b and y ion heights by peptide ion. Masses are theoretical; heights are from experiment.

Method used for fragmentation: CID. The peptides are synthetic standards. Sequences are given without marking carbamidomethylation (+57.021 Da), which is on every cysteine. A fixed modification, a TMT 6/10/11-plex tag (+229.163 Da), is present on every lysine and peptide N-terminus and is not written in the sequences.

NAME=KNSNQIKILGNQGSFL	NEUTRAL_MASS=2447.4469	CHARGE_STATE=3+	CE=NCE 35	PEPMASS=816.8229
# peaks
279.170:33 "y2", 394.755:33 "b3 2+", 451.777:50 "b4 2+", 515.806:167 "b5 2+", 551.282:33 "y5",
572.348:150 "b6 2+", 587.428:83 "b1", 653.390:50 "y10 2+", 665.325:50 "y6", 701.471:150 "b2",
722.347:117 "y7", 750.977:849 "b7 2+", 773.961:716 "y12 2+", 788.503:200 "b3", 830.983:17 "y13 2+",
835.431:67 "y8", 864.061:1000 "b9 2+", 874.499:17 "y14 2+", 892.572:200 "b10 2+", 902.546:67 "b4",
931.520:67 "y15 2+", 948.515:83 "y9", 949.593:233 "b11 2+", 1013.622:200 "b12 2+", 1030.605:50 "b5",
1042.133:167 "b13 2+", 1085.649:483 "b14 2+", 1143.689:50 "b6", 1159.183:50 "b15 2+", 1305.773:50 "y10",
1418.857:17 "y11"

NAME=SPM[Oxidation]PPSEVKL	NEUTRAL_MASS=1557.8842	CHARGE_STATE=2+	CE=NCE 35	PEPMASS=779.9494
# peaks
317.202:500 "b1", 489.360:125 "y2", 499.808:875 "y7 2+", 561.290:250 "b3", 588.428:250 "y3",
621.852:375 "y9 2+", 714.402:500 "b9 2+", 971.471:125 "b7", 998.608:1000 "y7", 1242.697:625 "y9"

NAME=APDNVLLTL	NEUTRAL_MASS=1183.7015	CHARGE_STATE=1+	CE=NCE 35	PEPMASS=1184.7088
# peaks
398.260:20 "b2", 513.287:390 "b3", 627.330:170 "b4", 726.398:380 "b5", 839.482:660 "b6",
884.509:120 "y8", 952.567:1000 "b7", 1053.614:510 "b8"